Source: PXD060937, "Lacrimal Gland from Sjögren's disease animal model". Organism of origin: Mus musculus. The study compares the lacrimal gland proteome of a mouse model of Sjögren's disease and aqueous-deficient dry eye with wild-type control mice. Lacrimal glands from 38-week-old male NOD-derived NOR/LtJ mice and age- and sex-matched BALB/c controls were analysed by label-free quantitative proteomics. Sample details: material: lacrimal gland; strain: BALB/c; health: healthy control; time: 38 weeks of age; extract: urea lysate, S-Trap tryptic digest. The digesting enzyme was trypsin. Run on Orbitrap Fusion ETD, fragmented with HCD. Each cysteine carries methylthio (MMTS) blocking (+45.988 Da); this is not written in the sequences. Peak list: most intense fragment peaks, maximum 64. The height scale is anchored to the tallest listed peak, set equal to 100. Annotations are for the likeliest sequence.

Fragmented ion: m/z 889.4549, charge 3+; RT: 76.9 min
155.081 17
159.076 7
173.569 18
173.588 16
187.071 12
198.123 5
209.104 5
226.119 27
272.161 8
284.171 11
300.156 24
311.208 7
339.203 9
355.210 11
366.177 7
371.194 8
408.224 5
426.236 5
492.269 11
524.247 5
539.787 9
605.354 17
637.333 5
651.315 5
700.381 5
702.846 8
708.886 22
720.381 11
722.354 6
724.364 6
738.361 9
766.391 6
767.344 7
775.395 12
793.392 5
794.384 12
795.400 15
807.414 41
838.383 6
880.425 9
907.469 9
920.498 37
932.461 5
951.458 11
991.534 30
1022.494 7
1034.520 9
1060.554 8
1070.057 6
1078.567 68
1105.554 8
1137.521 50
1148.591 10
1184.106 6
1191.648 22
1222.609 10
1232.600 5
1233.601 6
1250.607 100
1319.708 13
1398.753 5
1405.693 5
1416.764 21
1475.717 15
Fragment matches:
- y_2 +HK, 284.171
- y_3 +A, 355.210
- y_4 +H, 492.269
- y_5 +L, 605.354
- y_6 +D, 720.381
- y_7 +S, 807.414
- y_8 +L, 920.498
- y_9 +A, 991.534
- y_10 +S, 1078.567
- y_10^2, 539.787
- y_11 +L, 1191.648
- y_13 +GA, 1319.708
- y_14 +P, 1416.764
- y_14^2, 708.886
- y_23^2, 1148.591
- y_24^2 +A, 1184.106
- b_2 +DA, 187.071
- b_3 +L, 300.156
- b_4 +A, 371.194
- b_9, 794.384
- b_10 +L, 907.469
- b_11 +D, 1022.494
- b_12 +D, 1137.521
- b_13 +L, 1250.607
- b_15^2 +PG, 702.846
- b_16 +A, 1475.717
- b_16^2, 738.361
- y_10-18, 1060.554
- y_14-18, 1398.753
- b_13-18, 1232.600
- a_2, 159.076
- a_3, 272.161
- a_9, 766.391
- a_13, 1222.609
- int. PG, 155.081
- int. HA, 209.104
- int. PGA, 226.119
- int. LPGA, 339.203
- int. HLD, 366.177
- int. PGALS, 426.236
- b_13-18 M+1, 1233.601
Matches:
  DALASAAGHLDDLPGALSALSDLHAHK [99%]
Modified residues: none
Calculated mass: 2665.3460 Da
Mass error: -1.2 ppm
Matched intensity: 80%
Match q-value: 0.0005